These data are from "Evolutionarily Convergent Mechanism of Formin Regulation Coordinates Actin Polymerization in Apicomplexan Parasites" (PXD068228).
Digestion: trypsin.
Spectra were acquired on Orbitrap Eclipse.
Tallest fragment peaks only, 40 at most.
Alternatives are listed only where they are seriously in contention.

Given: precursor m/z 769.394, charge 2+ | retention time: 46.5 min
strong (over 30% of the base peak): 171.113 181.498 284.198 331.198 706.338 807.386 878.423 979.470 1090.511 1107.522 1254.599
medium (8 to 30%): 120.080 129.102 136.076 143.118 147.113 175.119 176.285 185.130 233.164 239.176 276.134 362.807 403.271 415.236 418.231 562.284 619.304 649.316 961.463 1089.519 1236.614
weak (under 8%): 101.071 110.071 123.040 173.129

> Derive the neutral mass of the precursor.
The value is 1536.773 Da, the product of (m/z − 1.00728) and 2.

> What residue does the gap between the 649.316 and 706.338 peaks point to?
The step is 57.022; glycine (G) has residue mass 57.021 and matches it.

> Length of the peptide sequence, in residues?
Length: 16 residues.

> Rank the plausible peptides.
VALFQTATGSGSSPSK
Probability correct: 99%

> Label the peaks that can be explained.
101.071 -> Q immonium | 120.080 -> F immonium | 129.102 -> y1-H2O+ | 143.118 -> a2+ | 147.113 -> y1+ | 171.113 -> b2+ | 185.130 -> internal AL | 276.134 -> internal FQ | 284.198 -> b3+ | 331.198 -> y3+ | 418.231 -> y4+ | 562.284 -> y6+ | 649.316 -> y7+ | 706.338 -> y8+ | 807.386 -> y9+ | 878.423 -> y10+ | 961.463 -> y11-H2O+ | 979.470 -> y11+ | 1089.519 -> y12-H2O+ | 1090.511 -> y12-NH3+ | 1107.522 -> y12+ | 1254.599 -> y13+

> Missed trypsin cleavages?
No missed sites.

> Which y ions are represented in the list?
y1, y3, y4, y6, y7, y8, y9, y10, y11, y12 and y13.

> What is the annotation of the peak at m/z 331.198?
m/z 331.198 = y3+; the last 3 residues (PSK), charge 1+.

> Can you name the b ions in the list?
b2 and b3.